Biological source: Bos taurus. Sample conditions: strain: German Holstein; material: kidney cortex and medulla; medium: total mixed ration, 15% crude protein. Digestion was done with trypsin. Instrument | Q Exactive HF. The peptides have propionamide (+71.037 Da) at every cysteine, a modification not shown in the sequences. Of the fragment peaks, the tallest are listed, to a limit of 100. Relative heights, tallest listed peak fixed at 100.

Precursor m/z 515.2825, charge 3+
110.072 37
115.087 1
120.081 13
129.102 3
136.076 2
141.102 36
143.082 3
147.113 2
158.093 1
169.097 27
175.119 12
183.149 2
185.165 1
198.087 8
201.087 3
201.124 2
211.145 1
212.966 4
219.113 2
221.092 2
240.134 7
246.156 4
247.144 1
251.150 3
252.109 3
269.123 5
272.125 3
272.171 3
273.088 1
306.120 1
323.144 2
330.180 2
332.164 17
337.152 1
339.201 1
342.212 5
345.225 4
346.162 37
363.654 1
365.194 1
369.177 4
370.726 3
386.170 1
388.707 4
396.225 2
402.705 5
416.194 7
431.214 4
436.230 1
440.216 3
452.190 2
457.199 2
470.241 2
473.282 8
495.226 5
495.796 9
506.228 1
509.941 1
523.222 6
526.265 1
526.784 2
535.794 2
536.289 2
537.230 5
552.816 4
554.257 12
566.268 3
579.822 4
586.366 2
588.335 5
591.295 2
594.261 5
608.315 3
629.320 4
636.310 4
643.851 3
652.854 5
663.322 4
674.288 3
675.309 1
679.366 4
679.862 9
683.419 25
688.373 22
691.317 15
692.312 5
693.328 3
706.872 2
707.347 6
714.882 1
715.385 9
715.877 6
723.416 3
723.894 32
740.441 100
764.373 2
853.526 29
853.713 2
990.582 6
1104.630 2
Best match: PAAEANHLGPLQVAR
Confidence: very high
PTMs: none | Molecular formula: C67H110N22O20 | Intensity explained: 78% | Cleavages seen: 14 of 14 | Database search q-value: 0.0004 | Measured neutral mass: 1542.826 Da | Specificity: one end was not made by the enzyme
Fragment annotation: 175.119 [y1] | 246.156 [y2] | 345.225 [y3] | 473.282 [y4] | 586.366 [y5] | 683.419 [y6] | 342.212 [y6(2+)] | 740.441 [y7] | 370.726 [y7(2+)] | 853.526 [y8] | 990.582 [y9] | 495.796 [y9(2+)] | 1104.630 [y10] | 552.816 [y10(2+)] | 588.335 [y11(2+)] | 652.854 [y12(2+)] | 688.373 [y13(2+)] | 723.894 [y14(2+)] | 169.097 [b2] | 240.134 [b3] | 369.177 [b4] | 440.216 [b5] | 554.257 [b6] | 691.317 [b7] | 346.162 [b7(2+)] | 402.705 [b8(2+)] | 431.214 [b9(2+)] | 158.093 [y1-NH3] | 723.416 [y7-NH3] | 579.822 [y11-NH3(2+)] | 643.851 [y12-H2O(2+)] | 679.366 [y13-H2O(2+)] | 679.862 [y13-NH3(2+)] | 714.882 [y14-H2O(2+)] | 715.385 [y14-NH3(2+)] | 537.230 [b6-NH3] | 674.288 [b7-NH3] | 141.102 [a2] | 526.265 [a6] | 663.322 [a7] | 115.087 [internal AA-CO] | 143.082 [internal AA] | 183.149 [internal PL-CO] | 201.087 [internal AE] | 211.145 [internal PL] | 251.150 [internal HL] | 252.109 [internal NH] | 272.125 [internal AAE] | 323.144 [internal ANH] | 339.201 [internal PLQ] | 365.194 [internal NHL] | 386.170 [internal AEAN] | 396.225 [internal GPLQ] | 436.230 [internal ANHL] | 452.190 [internal EANH] | 110.072 [imm. H]